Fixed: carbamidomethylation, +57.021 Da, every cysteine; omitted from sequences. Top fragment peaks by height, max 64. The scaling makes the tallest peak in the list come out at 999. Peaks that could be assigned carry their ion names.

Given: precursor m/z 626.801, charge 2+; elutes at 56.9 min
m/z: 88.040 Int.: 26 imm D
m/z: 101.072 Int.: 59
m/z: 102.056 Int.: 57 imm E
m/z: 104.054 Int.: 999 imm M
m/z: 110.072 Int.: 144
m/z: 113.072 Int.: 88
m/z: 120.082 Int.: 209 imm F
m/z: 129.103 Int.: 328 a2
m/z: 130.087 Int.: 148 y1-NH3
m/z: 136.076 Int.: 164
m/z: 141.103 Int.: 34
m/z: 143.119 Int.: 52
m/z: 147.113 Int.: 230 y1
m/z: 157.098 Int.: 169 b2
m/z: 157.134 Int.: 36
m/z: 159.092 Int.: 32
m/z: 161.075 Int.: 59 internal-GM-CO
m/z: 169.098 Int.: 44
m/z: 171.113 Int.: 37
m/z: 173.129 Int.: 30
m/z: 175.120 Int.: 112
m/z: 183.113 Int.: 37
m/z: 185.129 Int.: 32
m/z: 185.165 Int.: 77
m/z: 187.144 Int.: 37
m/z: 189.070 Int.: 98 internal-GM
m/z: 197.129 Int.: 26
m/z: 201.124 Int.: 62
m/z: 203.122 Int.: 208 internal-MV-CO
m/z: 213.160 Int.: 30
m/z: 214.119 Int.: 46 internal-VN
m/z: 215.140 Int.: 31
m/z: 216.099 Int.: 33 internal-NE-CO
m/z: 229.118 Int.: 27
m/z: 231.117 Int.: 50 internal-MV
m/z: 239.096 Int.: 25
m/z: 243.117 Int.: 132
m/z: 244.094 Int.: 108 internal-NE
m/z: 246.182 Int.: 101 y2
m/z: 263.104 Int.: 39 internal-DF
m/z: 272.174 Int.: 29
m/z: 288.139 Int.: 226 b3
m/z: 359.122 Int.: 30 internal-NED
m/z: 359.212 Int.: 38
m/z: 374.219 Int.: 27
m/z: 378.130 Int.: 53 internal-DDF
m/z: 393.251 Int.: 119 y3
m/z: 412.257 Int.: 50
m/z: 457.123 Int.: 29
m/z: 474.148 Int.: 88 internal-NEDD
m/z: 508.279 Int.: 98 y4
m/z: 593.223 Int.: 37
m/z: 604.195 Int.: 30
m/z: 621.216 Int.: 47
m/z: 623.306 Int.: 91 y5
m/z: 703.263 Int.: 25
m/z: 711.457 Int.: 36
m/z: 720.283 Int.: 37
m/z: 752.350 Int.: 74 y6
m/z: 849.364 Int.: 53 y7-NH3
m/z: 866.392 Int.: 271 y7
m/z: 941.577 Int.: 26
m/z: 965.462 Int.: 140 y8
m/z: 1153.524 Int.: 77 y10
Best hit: VGMVNEDDFVK
Reliability: 0.99
Not ruled out: -
Modified residues: none
Theoretical neutral mass: 1251.5805 Da
Cleavages seen: 10 of 10
Source protein: Glutamate synthase (NADPH) large chain (KsCSTR_24380, Q1Q3W5)
Position in protein: 276-286
Taxon: Kuenenia stuttgartiensis
Precursor neutral mass: 1251.587 Da
Residues whose order the peaks leave open: none

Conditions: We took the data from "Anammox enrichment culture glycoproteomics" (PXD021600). Species in the dataset: Candidatus Kuenenia stuttgartensis and Candidatus Brocadia sapporoensis. The sample: material: enrichment culture biomass. The digestion used trypsin. Fragmentation by HCD; spectra measured on Q Exactive.